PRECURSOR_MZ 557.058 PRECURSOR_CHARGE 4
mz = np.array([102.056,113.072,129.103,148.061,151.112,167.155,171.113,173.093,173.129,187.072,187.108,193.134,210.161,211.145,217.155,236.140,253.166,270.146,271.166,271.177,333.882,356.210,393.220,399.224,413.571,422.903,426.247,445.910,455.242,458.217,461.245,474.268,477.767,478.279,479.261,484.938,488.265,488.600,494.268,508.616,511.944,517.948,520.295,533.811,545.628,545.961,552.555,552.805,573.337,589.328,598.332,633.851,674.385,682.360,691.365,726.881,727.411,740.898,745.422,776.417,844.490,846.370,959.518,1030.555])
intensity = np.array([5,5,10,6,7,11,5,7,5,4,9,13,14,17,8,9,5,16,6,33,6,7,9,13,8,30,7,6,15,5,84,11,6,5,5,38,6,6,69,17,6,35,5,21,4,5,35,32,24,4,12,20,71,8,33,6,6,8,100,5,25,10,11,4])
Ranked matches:
1. RRPSPKESKEADVATVRLGE [0.99]
Mods: none; Matched intensity: 68%; Cleavages seen: 10 of 19; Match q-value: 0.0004; Protein match: Secretogranin-1 (Chgb, P16014); Neutral mass: 2224.203 Da; Stretches of unproven order: R1-E7, S8-K9, R17-G19
Labelled peaks: [(102.056, "immonium E"), (148.061, "y1"), (171.113, "int. VA"), (173.093, "int. AT"), (187.072, "y2-18"), (356.210, "b9^3"), (399.224, "b10^3"), (422.903, "b11^3"), (426.247, "b7^2"), (461.245, "b12^3"), (474.268, "y4"), (494.268, "b13^3"), (517.948, "b14^3"), (533.811, "b9^2"), (552.555, "precursor-18^4"), (552.805, "precursor-17^4"), (573.337, "y5"), (589.328, "b10-18^2"), (598.332, "b10^2"), (633.851, "b11^2"), (674.385, "y6"), (682.360, "b12-18^2"), (691.365, "b12^2"), (727.411, "y7-18"), (740.898, "b13^2"), (745.422, "y7"), (776.417, "b14^2"), (844.490, "y8"), (959.518, "y9"), (1030.555, "y10")]

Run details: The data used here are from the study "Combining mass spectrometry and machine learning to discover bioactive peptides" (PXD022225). The biological source of the sample is Mus musculus. Peptidome map of seven metabolically active mouse tissues (liver, muscle, ileum, brain, pancreas, epididymal and subcutaneous fat) from four diabetes-research mouse groups: leptin receptor-deficient db/db versus db/+ on C57BL/KS, and C57BL/6J on low-fat versus high-fat diet, with 12 animals per group. The data were used to train a machine learning model that ranks candidate bioactive peptides, some of which were then tested for function. Sample details: material: brain; strain: C57BL/KS; genotype: Lepr db/+; health: lean control; time: age 15 weeks. The peptides were analyzed without enzymatic digestion. Peptide fragmentation: HCD.